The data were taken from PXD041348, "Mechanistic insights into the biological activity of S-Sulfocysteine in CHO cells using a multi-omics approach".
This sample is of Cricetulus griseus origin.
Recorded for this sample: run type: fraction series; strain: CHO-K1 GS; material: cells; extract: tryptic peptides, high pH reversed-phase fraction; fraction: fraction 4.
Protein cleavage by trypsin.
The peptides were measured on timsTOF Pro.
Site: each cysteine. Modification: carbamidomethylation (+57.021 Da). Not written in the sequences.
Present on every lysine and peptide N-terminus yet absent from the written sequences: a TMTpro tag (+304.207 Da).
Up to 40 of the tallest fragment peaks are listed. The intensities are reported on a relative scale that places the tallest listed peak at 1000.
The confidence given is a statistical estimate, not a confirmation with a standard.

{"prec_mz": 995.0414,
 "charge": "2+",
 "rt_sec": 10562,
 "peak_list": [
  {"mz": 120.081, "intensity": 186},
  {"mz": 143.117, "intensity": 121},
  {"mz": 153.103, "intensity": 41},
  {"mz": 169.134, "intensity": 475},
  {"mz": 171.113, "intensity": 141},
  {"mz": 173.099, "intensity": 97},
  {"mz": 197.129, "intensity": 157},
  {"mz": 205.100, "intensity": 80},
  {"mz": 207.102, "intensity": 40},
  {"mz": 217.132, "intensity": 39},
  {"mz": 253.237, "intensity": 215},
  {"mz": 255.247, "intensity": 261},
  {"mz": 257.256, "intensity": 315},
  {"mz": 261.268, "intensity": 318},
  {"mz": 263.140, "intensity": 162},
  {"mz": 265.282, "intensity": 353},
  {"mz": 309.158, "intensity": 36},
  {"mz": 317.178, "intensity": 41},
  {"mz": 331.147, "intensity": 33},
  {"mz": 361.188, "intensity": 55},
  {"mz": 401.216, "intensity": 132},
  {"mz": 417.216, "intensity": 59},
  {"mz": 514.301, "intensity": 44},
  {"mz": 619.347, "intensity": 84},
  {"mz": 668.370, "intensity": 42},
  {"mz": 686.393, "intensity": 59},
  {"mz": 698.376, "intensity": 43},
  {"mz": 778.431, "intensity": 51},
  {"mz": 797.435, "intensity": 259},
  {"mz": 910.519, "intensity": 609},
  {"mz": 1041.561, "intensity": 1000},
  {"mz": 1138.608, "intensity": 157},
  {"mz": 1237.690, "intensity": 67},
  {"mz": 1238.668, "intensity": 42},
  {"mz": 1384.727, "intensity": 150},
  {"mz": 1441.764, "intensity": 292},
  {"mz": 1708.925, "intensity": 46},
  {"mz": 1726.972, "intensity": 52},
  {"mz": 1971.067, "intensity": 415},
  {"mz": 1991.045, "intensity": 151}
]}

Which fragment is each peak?
263.14	y2
698.38	b3
797.44	b4
910.52	b5
1041.56	b6
1138.61	b7
1237.69	b8
1384.73	b9
1441.76	b10
1726.97	b13
417.22	y4-H2O
1708.93	b13-H2O
143.12	int GI-CO
169.13	int PV-CO
171.11	int GI
197.13	int PV
401.22	int PVFG
514.30	int PVFGI
120.08	imm(F)

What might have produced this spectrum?
YETVIMPVFGIATPF (0.99)

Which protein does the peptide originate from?
FACT complex subunit (Supt16h, A0A8C2M120), residues 535 to 549; it is shared, with other genes numbering 2.

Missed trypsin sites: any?
Zero.

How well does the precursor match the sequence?
The deviation from the calculated m/z of 995.0400 is +1.4 ppm.

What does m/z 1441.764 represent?
m/z 1441.764 is identified as b10, representing the first 10 residues (YETVIMPVFG), charge 1+.